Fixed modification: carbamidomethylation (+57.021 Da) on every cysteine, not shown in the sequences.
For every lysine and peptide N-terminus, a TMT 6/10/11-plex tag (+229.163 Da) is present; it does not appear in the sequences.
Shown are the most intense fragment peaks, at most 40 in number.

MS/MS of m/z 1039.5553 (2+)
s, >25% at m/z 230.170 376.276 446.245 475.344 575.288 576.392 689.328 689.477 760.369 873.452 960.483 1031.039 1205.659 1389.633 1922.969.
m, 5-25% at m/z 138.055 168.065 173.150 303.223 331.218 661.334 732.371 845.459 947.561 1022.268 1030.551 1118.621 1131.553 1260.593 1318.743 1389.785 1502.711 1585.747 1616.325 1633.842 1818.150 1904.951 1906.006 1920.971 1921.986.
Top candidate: TDENALSGNEELTVK [99%]
Modifications: only the fixed ones; Formula: C82[13C]8H150N20[15N]2O33; Neutral mass: 2077.096 Da; Specificity: one end was not made by the enzyme; Residues whose order the peaks leave open: G8-N9
Fragment assignments: 230.17 [cleaved tag]; 303.22 [a1]; 331.22 [b1]; 376.28 [y1]; 446.25 [b2]; 475.34 [y2]; 575.29 [b3]; 576.39 [y3]; 661.33 [a4]; 689.33 [b4]; 689.48 [y4]; 732.37 [a5]; 760.37 [b5]; 845.46 [a6]; 873.45 [b6]; 947.56 [y6]; 960.48 [b7]; 1030.55 [prec-18^2]; 1031.04 [prec-17^2]; 1118.62 [y8]; 1131.55 [b9]; 1205.66 [y9]; 1260.59 [b10]; 1318.74 [y10]; 1389.63 [b11]; 1389.79 [y11]; 1502.71 [b12]; 1585.75 [b13-18]

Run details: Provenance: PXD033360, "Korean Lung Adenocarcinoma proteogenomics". The sample was prepared from Homo sapiens. Sample conditions: material: lung tissue; clinical group: never-smoker lung adenocarcinoma without EGFR or ALK alteration; extract: tryptic peptides, high-pH reversed-phase fraction, global proteome; fraction: 10. Enzymatic digestion was performed using trypsin. Data were collected with HCD fragmentation on Q Exactive.